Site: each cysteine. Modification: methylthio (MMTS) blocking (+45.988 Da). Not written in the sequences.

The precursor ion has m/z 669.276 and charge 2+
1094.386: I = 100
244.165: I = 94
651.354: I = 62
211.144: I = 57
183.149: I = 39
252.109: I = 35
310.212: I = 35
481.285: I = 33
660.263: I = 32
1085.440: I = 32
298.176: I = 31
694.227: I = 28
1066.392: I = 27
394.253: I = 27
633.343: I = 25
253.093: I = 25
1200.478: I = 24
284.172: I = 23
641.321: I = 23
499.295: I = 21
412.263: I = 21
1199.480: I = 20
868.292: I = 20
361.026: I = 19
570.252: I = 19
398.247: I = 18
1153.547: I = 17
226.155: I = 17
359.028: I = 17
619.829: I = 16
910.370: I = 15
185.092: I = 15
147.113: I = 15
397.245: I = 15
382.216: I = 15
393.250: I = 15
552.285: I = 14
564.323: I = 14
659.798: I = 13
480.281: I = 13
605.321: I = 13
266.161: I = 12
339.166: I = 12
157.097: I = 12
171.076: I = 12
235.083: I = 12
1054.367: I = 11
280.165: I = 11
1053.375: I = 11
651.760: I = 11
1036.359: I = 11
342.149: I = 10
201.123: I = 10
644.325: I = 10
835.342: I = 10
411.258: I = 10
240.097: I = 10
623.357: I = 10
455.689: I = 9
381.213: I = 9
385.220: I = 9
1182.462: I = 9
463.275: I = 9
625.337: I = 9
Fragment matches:
147.113  y1 +K
284.172  y2 +H
385.220  y3 +T
835.342  y7
1085.440  y9 +SY
1199.480  y10 +N
252.109  b2 +HN
1053.375  b9
266.161  y2-18
1182.462  y10-17
235.083  b2-17
660.263  parent-17^2+
1200.478  y10 isotope
Possible sequences:
#1 HNSYTCEATHK picked at isotope +1 [90%]
Calculated monoisotopic mass: 1335.5336 Da; Backbone bonds with an ion: 6 of 10; Measured neutral mass: 1336.537 Da (M+1 peak); Order taken from the database: S3-Y4, T5-A8

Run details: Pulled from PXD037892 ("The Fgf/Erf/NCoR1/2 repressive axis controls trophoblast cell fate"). The analysed material came from Mus musculus. Experimental condition: strain: TSGFP trophoblast stem cell line; material: trophoblast stem cells; genotype: Tbl1x-3xFlag overexpression; treatment: PD0325901; dose: 3 µM; extract: anti-FLAG co-immunoprecipitation of nuclear extract, on-bead digest; method: Orbitrap Fusion Lumos. Enzyme used for proteolysis: trypsin. Fragmentation technique: HCD.